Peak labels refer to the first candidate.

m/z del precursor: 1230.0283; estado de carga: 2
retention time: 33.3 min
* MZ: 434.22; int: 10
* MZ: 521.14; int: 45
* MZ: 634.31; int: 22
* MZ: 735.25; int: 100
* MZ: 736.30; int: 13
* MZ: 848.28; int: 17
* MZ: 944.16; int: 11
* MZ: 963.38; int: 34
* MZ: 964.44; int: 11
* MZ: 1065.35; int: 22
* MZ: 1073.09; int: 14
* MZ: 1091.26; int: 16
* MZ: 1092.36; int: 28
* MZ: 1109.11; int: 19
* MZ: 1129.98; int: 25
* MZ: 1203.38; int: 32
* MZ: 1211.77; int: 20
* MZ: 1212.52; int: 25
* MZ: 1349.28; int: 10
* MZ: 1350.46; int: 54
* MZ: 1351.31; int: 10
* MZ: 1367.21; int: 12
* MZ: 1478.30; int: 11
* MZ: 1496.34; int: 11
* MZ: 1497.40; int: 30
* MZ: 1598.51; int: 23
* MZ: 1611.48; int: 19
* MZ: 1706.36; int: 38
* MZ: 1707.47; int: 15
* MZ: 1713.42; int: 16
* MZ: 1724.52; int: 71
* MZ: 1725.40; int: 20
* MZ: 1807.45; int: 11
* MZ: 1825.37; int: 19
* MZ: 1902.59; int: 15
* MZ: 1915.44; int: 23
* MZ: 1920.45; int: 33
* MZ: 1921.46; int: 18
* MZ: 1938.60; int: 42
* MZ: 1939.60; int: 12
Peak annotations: 434.22 y4, 521.14 y5, 634.31 y6, 735.25 y7, 848.28 y8, 963.38 y9, 1092.36 y10, 1350.46 y12, 1497.40 y13, 1598.51 y14, 1713.42 y15, 1915.44 y17, 1065.35 y19^2, 1129.98 y20^2, 1109.11 b10, 1367.21 b12, 1496.34 b13, 1611.48 b14, 1724.52 b15, 1825.37 b16, 1938.60 b17, 944.16 b9-18, 1091.26 b10-18, 1349.28 b12-18, 1478.30 b13-18, 1807.45 b16-18, 736.30 y7 13C, 964.44 y9 13C, 1351.31 y12 13C, 1725.40 b15 13C, 1939.60 b17 13C
Sequences that fit: {"SIEVDSDDTFEEEDITLSDGDK": "99%"}
Modifications: none
Elemental formula: C101H155N23O48
Theoretical neutral mass: 2458.0395 Da
Precursor error: +1.0 ppm
Matched intensity: 79%
Source protein: Cell surface glycoprotein (csg, P0DME1)
Measured neutral mass: 2458.042 Da

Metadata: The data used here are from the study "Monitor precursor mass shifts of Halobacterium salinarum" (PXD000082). Species in the dataset: Halobacterium salinarum and Homo sapiens. Digested with trypsin. Acquisition: CID on LTQ Orbitrap. Fragment m/z values are accurate only to about 0.5.